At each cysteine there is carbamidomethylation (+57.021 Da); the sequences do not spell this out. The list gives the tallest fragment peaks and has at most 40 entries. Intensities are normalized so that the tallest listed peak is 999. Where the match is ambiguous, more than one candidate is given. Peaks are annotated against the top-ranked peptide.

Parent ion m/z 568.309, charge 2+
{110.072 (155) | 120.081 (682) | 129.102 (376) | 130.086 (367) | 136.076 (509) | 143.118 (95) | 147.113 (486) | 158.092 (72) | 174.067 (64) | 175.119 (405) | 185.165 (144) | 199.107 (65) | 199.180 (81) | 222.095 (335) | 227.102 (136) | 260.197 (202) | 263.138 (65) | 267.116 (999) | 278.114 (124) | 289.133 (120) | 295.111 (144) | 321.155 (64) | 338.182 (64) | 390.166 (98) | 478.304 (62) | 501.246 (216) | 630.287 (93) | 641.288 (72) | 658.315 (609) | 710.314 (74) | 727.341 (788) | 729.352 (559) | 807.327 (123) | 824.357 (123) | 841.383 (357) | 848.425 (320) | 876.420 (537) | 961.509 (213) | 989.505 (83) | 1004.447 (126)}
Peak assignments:
147.113 y1 +K
260.197 y2 +I
478.304 y4 +AF
658.315 b6
729.352 b7 +A
876.420 b8 +F
989.505 b9 +I
129.102 y1-H2O
130.086 y1-NH3
641.288 b6-NH3
848.425 a8
961.509 a9
120.081 immonium F
Best candidate: RESAVDAFIK (prob. 0.90)
Mods: none; Chemical formula: C50H82N14O16; Order taken from the database: R1-D6

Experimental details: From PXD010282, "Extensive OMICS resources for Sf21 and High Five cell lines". Species in the dataset: Spodoptera frugiperda and Trichoplusia ni. Sample details: strain: Sf21; material: cells; extract: tryptic peptides, high pH reversed-phase prefractionated; method: MaxQuant Andromeda peak list, HCD FTMS. Peptides were generated by digestion with trypsin. The software merged each recognised isotope cluster into one peak at charge 1.